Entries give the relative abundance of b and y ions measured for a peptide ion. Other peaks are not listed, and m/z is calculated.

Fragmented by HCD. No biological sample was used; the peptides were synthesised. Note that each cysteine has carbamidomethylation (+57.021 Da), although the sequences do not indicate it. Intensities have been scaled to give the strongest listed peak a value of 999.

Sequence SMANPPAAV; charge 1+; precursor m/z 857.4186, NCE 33
118.086:3[y(1)] 189.123:11[y(2)] 219.080:46[b(2)] 260.160:7[y(3)] 290.117:30[b(3)]
357.213:141[y(4)] 404.160:28[b(4)] 454.266:999[y(5)] 501.213:21[b(5)] 568.309:10[y(6)]
598.265:6[b(6)] 669.302:12[b(7)] 740.340:19[b(8)]

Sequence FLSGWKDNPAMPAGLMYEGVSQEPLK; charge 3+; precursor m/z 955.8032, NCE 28
147.113:200[y(1)] 261.160:520[b(2)] 357.250:609[y(3)] 486.292:192[y(4)] 523.259:117[b(9)^2]
558.777:299[b(10)^2] 591.293:113[b(5)] 614.351:160[y(5)] 624.298:140[b(11)^2] 701.383:530[y(6)]
736.853:155[b(14)^2] 793.395:153[b(15)^2] 800.451:126[y(7)] 809.911:999[y(15)^2] 857.473:780[y(8)]
875.431:173[y(16)^2] 948.457:313[b(8)] 986.515:506[y(9)] 1116.547:401[b(10)] 1149.579:777[y(10)]
1247.588:823[b(11)] 1280.619:493[y(11)] 1450.725:223[y(13)] 1618.815:584[y(15)]

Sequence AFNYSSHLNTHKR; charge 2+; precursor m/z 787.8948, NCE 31
175.119:999[y(1)] 333.156:760[b(3)] 440.273:346[y(3)] 621.821:408[y(10)^2] 655.363:526[y(5)]
678.842:490[y(11)^2] 752.376:392[y(12)^2] 768.448:433[y(6)] 905.506:336[y(7)] 992.538:650[y(8)]
1079.570:811[y(9)]

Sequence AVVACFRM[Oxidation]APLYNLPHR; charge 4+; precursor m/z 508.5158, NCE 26
137.082:22[y(3)^3] 171.113:731[b(2)] 175.119:90[y(1)] 205.119:138[y(3)^2] 261.661:43[y(4)^2]
270.181:80[b(3)] 312.178:36[y(2)] 318.682:24[y(5)^2] 341.218:32[b(4)] 400.214:102[y(6)^2]
409.231:930[y(3)] 476.231:38[b(8)^2] 505.283:182[y(8)^2] 511.749:23[b(9)^2] 522.315:149[y(4)]
564.282:176[y(13)^3] 587.961:354[y(14)^3] 616.818:32[b(11)^2] 620.984:999[y(15)^3] 636.358:390[y(5)]
654.006:25[y(16)^3] 692.369:47[y(11)^2] 765.904:98[y(12)^2] 799.421:320[y(6)] 845.919:226[y(13)^2]
881.437:157[y(14)^2] 912.505:55[y(7)] 1009.558:111[y(8)]

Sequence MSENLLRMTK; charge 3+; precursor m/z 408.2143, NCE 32
147.113:538[y(1)] 219.080:89[b(2)] 248.160:176[y(2)] 268.155:24[y(4)^2] 324.697:60[y(5)^2]
379.201:119[y(3)] 381.239:146[y(6)^2] 422.721:18[b(7)^2] 438.260:400[y(7)^2] 502.781:231[y(8)^2]
535.302:416[y(4)] 546.298:847[y(9)^2] 648.386:999[y(5)] 761.470:561[y(6)] 844.435:91[b(7)]
875.513:963[y(7)] 1004.556:46[y(8)]

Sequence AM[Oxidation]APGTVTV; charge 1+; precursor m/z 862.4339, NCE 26
219.080:46[b(2)] 219.134:9[y(2)] 290.117:62[b(3)] 444.191:32[b(5)] 545.239:135[b(6)]
573.324:999[y(6)] 644.307:338[b(7)] 745.355:101[b(8)]

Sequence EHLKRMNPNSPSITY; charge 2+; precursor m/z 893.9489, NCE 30
182.081:143[y(1)] 267.109:939[b(2)] 283.129:454[y(2)] 380.193:446[b(3)] 396.213:43[y(3)]
455.240:57[b(7)^2] 503.766:32[b(8)^2] 560.788:80[b(9)^2] 580.298:770[y(5)] 604.304:411[b(10)^2]
652.830:199[b(11)^2] 664.389:153[b(5)] 667.330:188[y(6)] 696.346:947[b(12)^2] 752.888:899[b(13)^2]
760.898:85[y(13)^2] 795.429:172[b(6)] 803.412:656[b(14)^2] 829.428:175[y(14)^2] 878.425:380[y(8)]
909.472:999[b(7)] 992.468:55[y(9)] 1006.525:75[b(8)] 1120.568:361[b(9)] 1207.600:630[b(10)]
1279.610:189[y(11)] 1391.685:90[b(12)] 1407.705:199[y(12)] 1504.769:124[b(13)] 1520.789:185[y(13)]

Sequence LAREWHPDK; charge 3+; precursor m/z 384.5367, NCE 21
147.113:196[y(1)] 180.100:88[y(3)^2] 185.128:42[b(2)] 248.629:98[y(4)^2] 262.140:115[y(2)]
328.679:19[b(5)^2] 341.230:22[b(3)] 341.669:380[y(5)^2] 359.193:999[y(3)] 397.209:718[b(6)^2]
470.272:323[b(4)] 496.251:72[y(4)] 503.249:625[b(8)^2] 519.759:435[y(8)^2] 656.352:136[b(5)]
793.410:134[b(6)]

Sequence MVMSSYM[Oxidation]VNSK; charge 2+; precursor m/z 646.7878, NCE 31
147.113:114[y(1)] 231.116:999[b(2)] 234.145:70[y(2)] 348.188:235[y(3)] 362.157:74[b(3)]
379.181:11[y(6)^2] 422.697:17[y(7)^2] 447.256:180[y(4)] 449.189:12[b(4)] 466.213:12[y(8)^2]
531.733:80[y(9)^2] 594.292:146[y(5)] 757.355:193[y(6)] 844.387:357[y(7)] 931.419:741[y(8)]
1062.459:929[y(9)] 1161.528:96[y(10)]

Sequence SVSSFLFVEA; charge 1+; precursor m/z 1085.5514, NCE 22
219.098:38[y(2)] 318.166:41[y(3)] 465.234:128[y(4)] 508.240:162[b(5)] 578.318:249[y(5)]
621.324:490[b(6)] 725.387:98[y(6)] 768.393:822[b(7)] 812.419:64[y(7)] 867.461:999[b(8)]
899.451:111[y(8)] 996.504:629[b(9)]

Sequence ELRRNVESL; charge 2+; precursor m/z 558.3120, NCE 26
132.102:25[y(1)] 219.134:169[y(2)] 335.193:43[b(5)^2] 437.249:76[y(7)^2] 449.249:275[b(7)^2]
492.765:98[b(8)^2] 493.791:999[y(8)^2] 555.336:32[b(4)]

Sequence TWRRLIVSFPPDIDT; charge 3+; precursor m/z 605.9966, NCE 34
120.066:100[y(1)] 235.092:76[y(2)] 413.756:7[b(6)^2] 506.806:42[b(8)^2] 580.340:249[b(9)^2]
600.336:17[b(4)] 628.867:46[b(10)^2] 677.393:18[b(11)^2] 734.907:999[b(12)^2] 791.449:38[b(13)^2]
848.962:111[b(14)^2] 1159.673:10[b(9)]

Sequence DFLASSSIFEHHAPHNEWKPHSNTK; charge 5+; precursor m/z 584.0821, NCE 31
147.113:488[y(1)] 263.103:999[b(2)] 342.177:105[y(6)^2] 376.187:344[b(3)] 376.193:344[y(9)^3]
449.235:133[y(4)] 492.244:108[y(12)^3] 499.264:116[y(8)^2] 534.256:133[b(5)] 586.294:211[y(5)]
607.296:219[y(15)^3] 620.807:182[y(10)^2] 650.310:170[y(16)^3] 683.347:744[y(6)] 689.337:198[y(11)^2]
699.333:571[y(17)^3] 737.028:218[y(18)^3] 737.863:630[y(12)^2] 766.038:447[y(19)^3] 773.381:262[y(13)^2]
795.049:438[y(20)^3] 811.442:178[y(7)] 824.060:859[y(21)^3] 841.911:203[y(14)^2] 847.739:271[y(22)^3]
885.433:106[y(23)^3] 910.440:139[y(15)^2] 997.521:237[y(8)] 1048.496:144[y(17)^2]

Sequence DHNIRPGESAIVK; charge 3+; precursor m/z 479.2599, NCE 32
147.113:646[y(1)] 246.181:280[y(2)] 253.093:143[b(2)] 318.664:44[b(5)^2] 359.265:31[y(3)]
367.136:100[b(3)] 400.729:44[y(8)^2] 460.223:32[b(8)^2] 478.780:110[y(9)^2] 480.220:33[b(4)]
503.739:218[b(9)^2] 517.334:37[y(5)] 535.322:240[y(10)^2] 539.257:802[b(10)^2] 592.343:999[y(11)^2]
595.799:195[b(11)^2] 636.321:74[b(5)] 645.333:43[b(12)^2] 660.873:36[y(12)^2] 703.398:27[y(7)]
800.451:108[y(8)] 919.438:17[b(8)] 1006.470:23[b(9)] 1077.507:348[b(10)] 1190.591:112[b(11)]